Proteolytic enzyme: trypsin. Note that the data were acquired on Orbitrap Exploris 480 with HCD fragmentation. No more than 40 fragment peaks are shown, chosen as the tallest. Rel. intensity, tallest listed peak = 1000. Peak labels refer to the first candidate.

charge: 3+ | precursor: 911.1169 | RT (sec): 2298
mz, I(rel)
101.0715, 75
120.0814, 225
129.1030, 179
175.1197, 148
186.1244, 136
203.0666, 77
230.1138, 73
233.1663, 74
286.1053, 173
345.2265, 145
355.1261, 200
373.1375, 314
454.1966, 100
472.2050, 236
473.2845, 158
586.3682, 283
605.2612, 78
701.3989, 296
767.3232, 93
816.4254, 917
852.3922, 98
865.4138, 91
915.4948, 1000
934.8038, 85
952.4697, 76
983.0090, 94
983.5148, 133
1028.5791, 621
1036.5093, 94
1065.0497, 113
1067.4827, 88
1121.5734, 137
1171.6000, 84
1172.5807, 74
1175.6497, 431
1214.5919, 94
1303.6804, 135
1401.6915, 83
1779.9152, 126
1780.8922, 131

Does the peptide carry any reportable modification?
Nope.

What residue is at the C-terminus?
That is arginine (R).

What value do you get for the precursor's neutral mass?
The expression (m/z − 1.00728) × 3 evaluates to 2730.329 Da.

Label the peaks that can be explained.
y1+ at 175.1197, y3+ at 345.2265, y4+ at 473.2845, y5+ at 586.3682, y6+ at 701.3989, y7+ at 816.4254, y8+ at 915.4948, y9+ at 1028.5791, y10+ at 1175.6497, y15+ at 1779.9152, y17++ at 983.0090, y19++ at 1121.5734, b2+ at 203.0666, b7+ at 767.3232, b15++ at 852.3922, b3-H2O+ at 286.1053, b4-H2O+ at 373.1375, b5-H2O+ at 472.2050, GK internal at 186.1244, TQ internal at 230.1138, PDYTQ internal at 605.2612, imm Q at 101.0715, imm F at 120.0814, y17++ M+1 at 983.5148

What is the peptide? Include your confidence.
{"DSTSVNYGKPDYTQFLVDDIQGLR": "99%"}

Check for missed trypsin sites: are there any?
Count: 0.

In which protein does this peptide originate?
Glutamyl-tRNA(Gln) amidotransferase subunit A (gatA, A0A8S0Y3T6), residues 237 to 260.

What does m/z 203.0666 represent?
At m/z 203.0666: b2+, corresponding to the first 2 residues (DS), charge 1+.